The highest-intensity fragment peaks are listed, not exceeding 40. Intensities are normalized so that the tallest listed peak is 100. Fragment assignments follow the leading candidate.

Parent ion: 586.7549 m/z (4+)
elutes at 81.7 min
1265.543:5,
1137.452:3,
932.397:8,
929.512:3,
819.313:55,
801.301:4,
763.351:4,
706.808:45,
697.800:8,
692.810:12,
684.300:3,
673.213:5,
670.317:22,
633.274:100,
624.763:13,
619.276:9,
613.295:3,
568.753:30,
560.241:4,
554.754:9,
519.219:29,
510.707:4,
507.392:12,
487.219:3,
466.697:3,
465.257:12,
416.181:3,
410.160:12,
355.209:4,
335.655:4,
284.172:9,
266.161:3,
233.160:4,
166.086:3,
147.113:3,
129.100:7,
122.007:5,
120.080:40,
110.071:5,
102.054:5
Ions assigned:
m/z 147.113: y1 +K
m/z 284.172: y2 +H
m/z 355.209: y3 +A
m/z 613.295: y5 +EE
m/z 670.317: y6 +G
m/z 819.313: y7 +C(mmts)
m/z 410.160: y7 2+
m/z 932.397: y8 +I
m/z 416.181: b4
m/z 487.219: b5 +A
m/z 519.219: b10 2+
m/z 568.753: b11 2+ +V
m/z 1265.543: b12 +E
m/z 633.274: b12 2+
m/z 706.808: b13 2+ +F
m/z 763.351: b14 2+ +I
m/z 266.161: y2-H2O
m/z 801.301: y7-H2O
m/z 510.707: b10-NH3 2+
m/z 560.241: b11-NH3 2+
m/z 624.763: b12-NH3 2+
m/z 697.800: b13-H2O 2+
m/z 102.054: E immonium
m/z 110.071: H immonium
m/z 120.080: F immonium
Top hit: KDGDAPHNSDVEFIC(mmts)GEEAHK, very strong, 99%
PTMs: methylthio (MMTS) blocking on C15
Elemental formula: C97H146N28O36S2
Theoretical neutral mass: 2342.9896 Da
Error: +0.4 ppm
Backbone bonds with an ion: 12 of 20
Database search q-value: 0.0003
Protein: Sushi domain-containing protein (HPBE_LOCUS4420, A0A183FDQ9)
Order not fixed by the main ion series: K1-D4, P6-D10

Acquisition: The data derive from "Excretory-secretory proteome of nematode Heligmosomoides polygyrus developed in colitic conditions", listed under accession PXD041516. Derived from Heligmosomoides polygyrus bakeri. The study compares the excretory-secretory proteins of Heligmosomoides polygyrus bakeri fourth-stage larvae, males and females, that developed in mice with dextran sulphate sodium-induced colitis or in untreated control mice. Larvae were collected six days after infection, cultured by sex, and their secreted proteins identified by LC-MS/MS. Conditions of this sample: material: excretory-secretory products; time: L4 stage (6 days post infection). Proteolysis: trypsin. MS/MS acquired on LTQ Orbitrap Elite.